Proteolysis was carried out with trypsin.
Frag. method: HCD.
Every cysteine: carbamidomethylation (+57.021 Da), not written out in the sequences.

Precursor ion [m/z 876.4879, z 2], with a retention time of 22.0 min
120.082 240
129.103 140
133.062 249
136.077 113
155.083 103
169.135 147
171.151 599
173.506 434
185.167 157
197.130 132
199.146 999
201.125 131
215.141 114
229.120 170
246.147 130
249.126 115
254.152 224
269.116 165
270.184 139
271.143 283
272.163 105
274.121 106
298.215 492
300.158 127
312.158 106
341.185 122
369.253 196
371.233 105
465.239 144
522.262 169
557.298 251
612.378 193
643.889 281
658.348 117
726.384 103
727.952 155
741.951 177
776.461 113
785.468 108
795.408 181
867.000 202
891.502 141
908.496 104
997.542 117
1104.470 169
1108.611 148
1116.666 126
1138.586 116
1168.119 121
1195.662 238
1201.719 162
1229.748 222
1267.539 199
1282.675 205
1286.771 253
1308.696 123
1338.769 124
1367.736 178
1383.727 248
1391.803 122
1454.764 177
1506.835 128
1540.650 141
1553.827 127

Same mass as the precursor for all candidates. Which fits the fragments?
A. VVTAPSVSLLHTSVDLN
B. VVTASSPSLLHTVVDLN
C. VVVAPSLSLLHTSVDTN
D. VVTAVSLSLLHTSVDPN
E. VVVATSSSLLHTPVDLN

Option E. The matched b and y ions number 7 for A, 7 for B, 8 for C, 5 for D and 16 for E.

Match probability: 99%
Annotation: 133.062: y1, 169.135: PV-CO internal, 171.151: a2, 197.130: PV internal, 199.146: b2, 201.125: SL internal, 229.120: y2-NH3, 246.147: y2, 254.152: VAT-H2O internal, 270.184: VVA internal, 272.163: VAT internal, 298.215: b3, 312.158: PVD internal, 369.253: b4, 371.233: VVAT internal, 557.298: y5, 658.348: y6, 795.408: y7, 908.496: y8, 1108.611: y10, 1282.675: y12, 1383.727: y13, 1391.803: b14, 1454.764: y14, 1506.835: b15, 1553.827: y15